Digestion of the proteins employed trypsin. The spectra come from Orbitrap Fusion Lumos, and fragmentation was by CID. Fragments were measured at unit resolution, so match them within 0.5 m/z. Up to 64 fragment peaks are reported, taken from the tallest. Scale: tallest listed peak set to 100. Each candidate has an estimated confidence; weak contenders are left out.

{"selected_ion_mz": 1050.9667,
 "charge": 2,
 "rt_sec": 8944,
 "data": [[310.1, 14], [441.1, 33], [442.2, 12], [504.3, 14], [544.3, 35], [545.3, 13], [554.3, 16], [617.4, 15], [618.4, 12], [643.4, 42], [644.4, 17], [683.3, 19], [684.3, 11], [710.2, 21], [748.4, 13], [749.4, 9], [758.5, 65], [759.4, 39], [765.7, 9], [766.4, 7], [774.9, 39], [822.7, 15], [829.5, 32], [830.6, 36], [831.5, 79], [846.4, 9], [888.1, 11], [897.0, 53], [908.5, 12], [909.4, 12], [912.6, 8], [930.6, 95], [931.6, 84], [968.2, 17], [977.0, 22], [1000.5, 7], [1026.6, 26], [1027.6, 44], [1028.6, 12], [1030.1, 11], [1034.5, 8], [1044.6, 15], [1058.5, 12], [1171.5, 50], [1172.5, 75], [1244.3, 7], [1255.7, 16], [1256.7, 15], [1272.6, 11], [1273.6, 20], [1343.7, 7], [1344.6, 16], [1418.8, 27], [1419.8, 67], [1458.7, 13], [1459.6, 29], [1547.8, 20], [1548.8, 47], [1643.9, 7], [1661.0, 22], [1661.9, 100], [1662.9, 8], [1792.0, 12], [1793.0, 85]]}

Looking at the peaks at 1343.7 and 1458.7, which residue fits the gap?
Peak-to-peak difference 115.0; matches aspartate (D), residue mass 115.0.

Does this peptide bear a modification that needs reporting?
Yes. Modification entry: a TMT 6/10/11-plex tag on the N-terminus and carbamidomethylation on C15.

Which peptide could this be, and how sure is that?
{"[TMT6plex]-AQDVDATNPNYEIMC[Carbamidomethyl]M": "high"}

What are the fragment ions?
* 310.1 = y2
* 441.1 = y3
* 442.2 = y3 isotope
* 544.3 = b3
* 545.3 = b3 isotope
* 554.3 = y4
* 643.4 = b4
* 644.4 = b4 isotope
* 683.3 = y5
* 684.3 = y5 isotope
* 758.5 = b5
* 759.4 = b5 isotope
* 829.5 = b6
* 846.4 = y6
* 912.6 = b7-H2O
* 930.6 = b7
* 1026.6 = b8-H2O
* 1027.6 = b8-NH3
* 1028.6 = b8-NH3 isotope
* 1044.6 = b8
* 1171.5 = y9
* 1255.7 = b10
* 1256.7 = b10 isotope
* 1272.6 = y10
* 1343.7 = y11
* 1418.8 = b11
* 1458.7 = y12
* 1547.8 = b12
* 1643.9 = b13-NH3
* 1661.0 = b13
* 1792.0 = b14